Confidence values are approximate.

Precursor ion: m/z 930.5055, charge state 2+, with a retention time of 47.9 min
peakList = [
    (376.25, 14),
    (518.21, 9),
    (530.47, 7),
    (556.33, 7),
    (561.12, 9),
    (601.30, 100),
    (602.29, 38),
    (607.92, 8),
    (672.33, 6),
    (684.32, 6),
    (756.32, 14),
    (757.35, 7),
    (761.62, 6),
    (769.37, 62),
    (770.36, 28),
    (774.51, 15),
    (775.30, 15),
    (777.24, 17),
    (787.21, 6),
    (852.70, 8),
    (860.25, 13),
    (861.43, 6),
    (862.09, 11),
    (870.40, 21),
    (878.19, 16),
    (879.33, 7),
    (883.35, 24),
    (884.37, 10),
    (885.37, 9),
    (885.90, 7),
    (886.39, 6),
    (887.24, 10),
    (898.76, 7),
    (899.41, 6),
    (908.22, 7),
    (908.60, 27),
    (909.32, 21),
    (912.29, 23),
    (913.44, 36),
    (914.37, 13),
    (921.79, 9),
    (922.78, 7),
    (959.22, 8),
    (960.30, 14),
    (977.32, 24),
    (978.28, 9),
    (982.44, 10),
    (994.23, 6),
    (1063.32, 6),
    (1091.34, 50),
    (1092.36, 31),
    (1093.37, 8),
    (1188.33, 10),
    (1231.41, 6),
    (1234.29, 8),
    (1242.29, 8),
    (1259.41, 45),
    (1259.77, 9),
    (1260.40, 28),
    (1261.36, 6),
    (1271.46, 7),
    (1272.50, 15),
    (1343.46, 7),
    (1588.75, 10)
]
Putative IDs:
1. [+229.1629]-C[+57.0215]QASTTVNPAPGAK[+229.1629] [0.99]
Mods: a TMT 6/10/11-plex tag on the N-terminus, carbamidomethylation on C1 and a TMT 6/10/11-plex tag on K14
Chemical formula: C73[13C]8H136N20[15N]2O25S
Monoisotopic mass: 1858.9977 Da
Explained intensity: 58%
Backbone bonds with an ion: 9 of 13
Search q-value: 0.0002
Neutral mass: 1858.996 Da
Order not shown by the fragments: C1-Q2, S4-T5, P11-A13
Fragment ions: y1 376.25; y4 601.30; y5 672.33; y6 769.37; y7 883.35; y8 982.44; y11 1271.46; b2 518.21; b5 777.24; b6 878.19; b7 977.32; b8 1091.34; b9 1188.33; b10 1259.41; b6-H2O 860.25; b7-H2O 959.22; b7-NH3 960.30; a3 561.12; a8 1063.32; a10 1231.41; y4 13C 602.29; y6 13C 770.36; b6-H2O 13C 861.43; b6 13C 879.33; y7 13C 884.37; b7 13C 978.28; b8 13C 1092.36

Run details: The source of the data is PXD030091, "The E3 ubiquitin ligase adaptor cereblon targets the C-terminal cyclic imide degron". The study's record names Homo sapiens and Bos taurus. Recorded for this sample: strain: MM.1S; material: cells. Protein digestion was performed with trypsin. MS2 spectra: CID, acquired on Orbitrap Fusion Lumos. Expect fragment mass errors of up to 0.5 m/z.